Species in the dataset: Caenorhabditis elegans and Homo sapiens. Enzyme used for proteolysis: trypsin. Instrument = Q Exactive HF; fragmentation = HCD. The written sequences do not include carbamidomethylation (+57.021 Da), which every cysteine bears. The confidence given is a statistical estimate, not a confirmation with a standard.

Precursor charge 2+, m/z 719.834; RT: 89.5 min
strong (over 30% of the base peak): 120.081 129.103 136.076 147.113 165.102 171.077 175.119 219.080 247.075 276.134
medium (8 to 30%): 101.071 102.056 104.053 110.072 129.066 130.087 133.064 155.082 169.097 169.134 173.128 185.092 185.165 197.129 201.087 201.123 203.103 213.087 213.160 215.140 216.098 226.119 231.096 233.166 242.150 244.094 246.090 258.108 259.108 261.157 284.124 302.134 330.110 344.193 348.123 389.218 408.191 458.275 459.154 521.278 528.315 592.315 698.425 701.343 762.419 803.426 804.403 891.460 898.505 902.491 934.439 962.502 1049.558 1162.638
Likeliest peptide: DMTEAEGLALM[Oxidation]NK (prob. 99%)
Mods: oxidation on M11
Formula: C58H99N15O23S2
Share of listed intensity explained: 39%
Protein match: Proteasome subunit beta type-2 (pbs-4, P91477)
Species: Caenorhabditis elegans
Order not shown by the fragments: D1-M2, G7-L8
Peak assignments:
ion	m/z
Imm-E	102.056
Imm-M	104.053
y1-H2O	129.103
y1-NH3	130.087
y1	147.113
a2	219.080
int GLA	242.150
b2	247.075
int AEG	258.108
y2	261.157
int TEA-H2O	284.124
int TEA	302.134
b3-H2O	330.110
y3-CH4SO	344.193
b3	348.123
y3	408.191
b4-H2O	459.154
y4	521.278
y5-CH4SO	528.315
y5	592.315
y7-CH4SO	698.425
y7	762.419
y8	891.460
y9-CH4SO	898.505
y9	962.502